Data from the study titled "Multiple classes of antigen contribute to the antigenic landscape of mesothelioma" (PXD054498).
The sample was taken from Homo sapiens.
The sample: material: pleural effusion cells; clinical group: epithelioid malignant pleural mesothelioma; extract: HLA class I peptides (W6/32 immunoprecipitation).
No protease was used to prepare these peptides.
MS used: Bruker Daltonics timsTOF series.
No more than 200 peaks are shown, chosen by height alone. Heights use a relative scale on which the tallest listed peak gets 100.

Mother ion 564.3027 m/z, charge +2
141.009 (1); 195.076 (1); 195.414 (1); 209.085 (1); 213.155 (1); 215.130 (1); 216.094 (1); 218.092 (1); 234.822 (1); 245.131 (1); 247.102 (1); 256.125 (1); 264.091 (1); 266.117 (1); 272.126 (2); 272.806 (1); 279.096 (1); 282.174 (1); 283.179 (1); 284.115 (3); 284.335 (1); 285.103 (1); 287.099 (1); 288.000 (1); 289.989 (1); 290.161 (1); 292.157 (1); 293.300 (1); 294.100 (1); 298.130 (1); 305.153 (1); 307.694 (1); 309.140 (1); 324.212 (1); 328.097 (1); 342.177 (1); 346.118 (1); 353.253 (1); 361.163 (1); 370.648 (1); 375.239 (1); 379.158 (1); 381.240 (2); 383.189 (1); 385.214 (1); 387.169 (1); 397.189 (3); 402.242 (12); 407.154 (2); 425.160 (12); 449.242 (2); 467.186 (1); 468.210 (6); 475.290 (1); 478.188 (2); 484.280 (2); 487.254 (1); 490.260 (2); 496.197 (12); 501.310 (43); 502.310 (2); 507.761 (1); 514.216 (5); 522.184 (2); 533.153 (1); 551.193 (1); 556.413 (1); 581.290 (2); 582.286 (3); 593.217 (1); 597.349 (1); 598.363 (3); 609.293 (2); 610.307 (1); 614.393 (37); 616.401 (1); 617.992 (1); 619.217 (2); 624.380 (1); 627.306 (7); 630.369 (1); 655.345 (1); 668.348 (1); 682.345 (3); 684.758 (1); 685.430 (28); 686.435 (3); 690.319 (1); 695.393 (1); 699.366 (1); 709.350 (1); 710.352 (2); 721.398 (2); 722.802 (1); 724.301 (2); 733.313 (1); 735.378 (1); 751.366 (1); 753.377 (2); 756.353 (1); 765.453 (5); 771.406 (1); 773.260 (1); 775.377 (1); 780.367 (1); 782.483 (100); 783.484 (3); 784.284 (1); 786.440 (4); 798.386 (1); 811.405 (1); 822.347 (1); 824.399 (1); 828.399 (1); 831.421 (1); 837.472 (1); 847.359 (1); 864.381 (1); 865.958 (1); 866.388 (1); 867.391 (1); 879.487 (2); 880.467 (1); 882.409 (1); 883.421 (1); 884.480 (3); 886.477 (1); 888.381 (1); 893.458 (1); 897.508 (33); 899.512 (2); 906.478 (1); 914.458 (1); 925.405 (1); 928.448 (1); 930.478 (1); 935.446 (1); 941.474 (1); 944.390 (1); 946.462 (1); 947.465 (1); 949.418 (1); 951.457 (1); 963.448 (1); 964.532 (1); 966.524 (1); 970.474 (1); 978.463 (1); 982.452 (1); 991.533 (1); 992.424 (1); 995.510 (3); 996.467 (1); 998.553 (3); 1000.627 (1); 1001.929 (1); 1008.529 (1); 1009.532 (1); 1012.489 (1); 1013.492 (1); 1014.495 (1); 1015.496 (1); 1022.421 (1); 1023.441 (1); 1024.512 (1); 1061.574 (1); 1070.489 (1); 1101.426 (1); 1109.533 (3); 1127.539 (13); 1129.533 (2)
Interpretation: ETDPAIVINR
Posterior probability: 99%
Modifications: none; Molecular formula: C48H82N14O17; Theoretical neutral mass: 1126.5982 Da; Bond coverage: 7 of 9; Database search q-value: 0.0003; Source protein: Phosphopantothenate--cysteine ligase (PPCS, Q9HAB8); Residues: 233-242; Organism: Homo sapiens; Measured neutral mass: 1126.591 Da
Peaks accounted for: y7 = 782.483 | y4 = 501.310 | y5 = 614.393 | y8 = 897.508 | y6 = 685.430 | y3 = 402.242 | b4-18 = 425.160 | b5-18 = 496.197 | y7-17 = 765.453 | b5 = 514.216 | y7+i = 783.484 | y9 = 998.553 | y6+i = 686.435 | int. PAIV = 381.240 | y4-17 = 484.280 | y4+i = 502.310 | b3 = 346.118 | int. PAI = 282.174 | y3-17 = 385.214 | int. PAI+i = 283.179 | int. IV = 213.155